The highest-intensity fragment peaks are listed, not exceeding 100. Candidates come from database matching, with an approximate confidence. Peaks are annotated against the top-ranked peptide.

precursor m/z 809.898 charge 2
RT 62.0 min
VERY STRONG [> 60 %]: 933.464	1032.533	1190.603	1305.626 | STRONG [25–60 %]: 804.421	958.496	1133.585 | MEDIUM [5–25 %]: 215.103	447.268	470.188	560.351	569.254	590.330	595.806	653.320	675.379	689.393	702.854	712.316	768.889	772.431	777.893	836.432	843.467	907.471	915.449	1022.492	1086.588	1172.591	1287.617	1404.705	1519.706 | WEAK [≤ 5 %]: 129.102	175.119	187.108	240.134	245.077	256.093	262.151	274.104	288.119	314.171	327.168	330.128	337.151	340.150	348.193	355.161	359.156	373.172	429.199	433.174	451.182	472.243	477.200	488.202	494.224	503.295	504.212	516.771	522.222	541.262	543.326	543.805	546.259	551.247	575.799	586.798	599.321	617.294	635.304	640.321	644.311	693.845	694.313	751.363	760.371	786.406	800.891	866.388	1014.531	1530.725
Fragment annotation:
ion	m/z
y(1)	175.119
y(2)	262.151
y(4)	447.268
y(5)	560.351
y(6)	675.379
y(7)	804.421
y(8)	933.464
y(9)	1032.533
y(9)^2	516.771
y(10)	1133.585
y(11)	1190.603
y(11)^2	595.806
y(12)	1305.626
y(12)^2	653.320
y(13)	1404.705
y(13)^2	702.854
y(14)^2	760.371
b(2)	215.103
b(3)	314.171
b(4)	429.199
y(5)-17	543.326
y(7)-18	786.406
y(8)-18	915.449
y(9)-18	1014.531
y(11)-18	1172.591
y(11)-18^2	586.798
y(12)-18	1287.617
y(12)-18^2	644.311
y(13)-18^2	693.845
y(14)-18^2	751.363
b(6)-18	569.254
a(2)	187.108
parent-18^2	800.891
ED internal	245.077
DGT-18 internal	256.093
DGT internal	274.104
DVD internal	330.128
VDGT internal	373.172
Best match: VDVDGTVEEDLGKSR
Confidence in the match: very high
Also possible: none close
PTMs: none
Formula: C66H111N19O28
Calculated mass: 1617.7846 Da
Share of listed intensity explained: 70%
Protein: Endoplasmin (Hsp90b1, P08113)
Position in protein: 25-39
Measured neutral mass: 1617.781 Da
Termini: one end was not made by the enzyme
Stretches of unproven order: G12-K13

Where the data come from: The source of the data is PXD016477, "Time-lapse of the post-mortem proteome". Sample source (organism): Mus musculus. This study follows the proteome of the mouse mandible (dentary) through post-mortem time to see which cellular pathways persist or change after death. Dentaries from adult male mice kept at 21 °C after death were collected at 1, 3, 6, 24, 96, 168 and 720 h post-mortem, with three or four dentaries per time point, and compared by label-free spectral counting. Sample details: strain: CBB6F1; material: mandible (dentary); genotype: wild type; treatment: post-mortem at 21 °C; time: 24 h post-mortem. Proteins were proteolysed with trypsin. The mass spectrometer used for acquisition was Q Exactive.